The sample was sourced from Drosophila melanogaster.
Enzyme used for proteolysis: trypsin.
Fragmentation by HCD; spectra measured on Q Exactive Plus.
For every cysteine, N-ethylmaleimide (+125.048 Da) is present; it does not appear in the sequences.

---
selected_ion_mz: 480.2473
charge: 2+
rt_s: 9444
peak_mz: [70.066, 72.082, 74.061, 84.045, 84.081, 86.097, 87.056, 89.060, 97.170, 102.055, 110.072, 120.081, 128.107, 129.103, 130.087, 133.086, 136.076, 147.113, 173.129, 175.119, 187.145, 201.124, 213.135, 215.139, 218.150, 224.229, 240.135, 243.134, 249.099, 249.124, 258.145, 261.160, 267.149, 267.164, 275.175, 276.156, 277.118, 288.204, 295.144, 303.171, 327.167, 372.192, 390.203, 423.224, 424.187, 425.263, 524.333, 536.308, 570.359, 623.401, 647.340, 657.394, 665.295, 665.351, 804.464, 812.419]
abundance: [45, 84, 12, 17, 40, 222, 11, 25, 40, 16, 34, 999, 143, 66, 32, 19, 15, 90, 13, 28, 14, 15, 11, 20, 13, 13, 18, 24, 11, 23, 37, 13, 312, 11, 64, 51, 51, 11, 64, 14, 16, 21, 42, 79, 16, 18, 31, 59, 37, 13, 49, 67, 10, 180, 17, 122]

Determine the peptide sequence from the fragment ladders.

For the precursor at m/z 480.2473 in charge state 2+, the neutral mass is 958.480 Da.

y ions in order from the C-terminus, measured from water plus a proton (19.018):
y1 147.113: +128.095 = K
y2 276.156: +129.043 = E
y3 423.224: +147.068 = F
y4 536.308: +113.084 = L/I
y5 665.351: +129.043 = E
y6 812.419: +147.068 = F
Gap between the last y ion and the whole peptide (MH+): 147.07 = F

In the b series, reading runs from the N-terminus and begins at a proton (1.007):
b2 295.144: +294.137 = tentatively F + F
b3 424.187: +129.043 = E

FFEIFEK matches; calculated mass 958.480 Da. Caveat: nothing in these steps tells L from I.

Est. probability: 0.99
Peak identities:
immonium E-H2O: 84.045
immonium K-NH3: 84.081
immonium L/I: 86.097
immonium E: 102.055
immonium F: 120.081
y1-H2O: 129.103
y1-NH3: 130.087
y1: 147.113
internal EI-CO: 215.139
internal EI: 243.134
internal FE-CO: 249.124
y2-H2O: 258.145
internal IF: 261.160
a2: 267.149
y2: 276.156
internal FE: 277.118
b2: 295.144
internal FEI-H2O: 372.192
internal FEI: 390.203
y3: 423.224
b3: 424.187
y4: 536.308
y5-H2O: 647.340
y5: 665.351
y6: 812.419